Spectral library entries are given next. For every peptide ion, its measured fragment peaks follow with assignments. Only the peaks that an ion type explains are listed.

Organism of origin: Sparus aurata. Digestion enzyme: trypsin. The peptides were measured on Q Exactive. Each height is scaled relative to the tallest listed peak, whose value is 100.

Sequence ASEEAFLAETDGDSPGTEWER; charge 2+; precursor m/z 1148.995
(961.434 100) y8 / (1549.637 90) y14 / (1133.476 79) y10
(874.403 75) y7 / (1662.714 60) y15 / (1349.561 60) y12
(1478.597 50) y13 / (1248.502 45) y11 / (175.119 27) y1
(330.129 27) EEA internal / (1809.785 26) y16 / (488.197 23) b5
(635.266 20) b6 / (399.149 18) b4-H2O / (490.239 18) y3
(201.087 17) EA internal / (748.350 17) b7 / (1531.626 17) y14-H2O
(417.161 16) b4 / (546.218 15) TEWE internal / (1331.547 14) y12-H2O
(470.189 13) b5-H2O / (348.153 13) EAF internal / (777.348 13) y6
(217.081 12) SE internal / (617.254 11) b6-H2O / (261.159 10) FL internal
(219.112 9) AF internal
Probability: 0.98

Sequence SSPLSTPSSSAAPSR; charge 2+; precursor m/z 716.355
(859.422 100) y9 / (1047.501 41) y11 / (960.469 23) y10
(254.112 18) b3-H2O / (298.175 14) SPL internal / (629.321 13) y13²⁺
(175.118 13) y1 / (385.207 10) b4 / (272.123 10) b3
(280.165 9) SPL-H2O internal / (1160.578 9) y12 / (359.202 8) y3
(620.314 6) y13-H2O²⁺ / (357.211 6) a4 / (762.367 5) y8
(399.222 5) PLST internal
Probability: 0.99